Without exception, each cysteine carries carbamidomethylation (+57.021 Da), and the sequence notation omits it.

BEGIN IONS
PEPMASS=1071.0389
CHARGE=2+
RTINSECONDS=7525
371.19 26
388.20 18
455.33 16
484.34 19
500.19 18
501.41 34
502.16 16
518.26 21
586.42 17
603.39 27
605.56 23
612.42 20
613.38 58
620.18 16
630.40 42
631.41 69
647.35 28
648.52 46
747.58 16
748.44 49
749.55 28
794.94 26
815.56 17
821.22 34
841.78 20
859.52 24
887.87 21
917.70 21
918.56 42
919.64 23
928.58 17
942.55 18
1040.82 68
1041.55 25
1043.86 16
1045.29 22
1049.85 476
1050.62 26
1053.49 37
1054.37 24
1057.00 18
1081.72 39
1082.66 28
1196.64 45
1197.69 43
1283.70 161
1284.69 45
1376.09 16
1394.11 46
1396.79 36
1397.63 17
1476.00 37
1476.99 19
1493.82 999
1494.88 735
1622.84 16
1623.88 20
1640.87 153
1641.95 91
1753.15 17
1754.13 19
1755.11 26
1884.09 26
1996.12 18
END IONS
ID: (carb)-KSELFPLSDYGLTEEEIK (moderate, 80%) / K(carb)SELFPLSDYGLTEEEIK (very low, 10%)
Localization is not certain.
Taxon: Bacillus subtilis | Neutral mass: 2140.063 Da
Annotation, assuming the first: 1493.82 (y13), 1283.70 (y11), 1640.87 (y14), 1641.95 (y14+i), 631.41 (b5-NH3), 748.44 (y6), 648.52 (b5), 1196.64 (y10), 1284.69 (y11+i), 1197.69 (y10+i), 918.56 (y8), 1081.72 (y9), 1396.79 (y12), 501.41 (b4), 821.22 (y14^2), 647.35 (y5), 749.55 (y6+i), 1082.66 (y9+i), 371.19 (b3-NH3), 919.64 (y8+i), 518.26 (y4), 917.70 (a8), 484.34 (b4-NH3), 1397.63 (y12+i), 928.58 (b8-NH3), 1622.84 (y14-H2O)

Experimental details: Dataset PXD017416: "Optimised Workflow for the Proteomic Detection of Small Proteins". The sample comes from Bacillus subtilis subsp. subtilis str. 168. The sample: strain: 168 trp+; material: cells; extract: Lys-C digest; method: LTQ Orbitrap Elite, CID. The method of fragmentation was CID. Fragment m/z values are accurate only to about 0.5.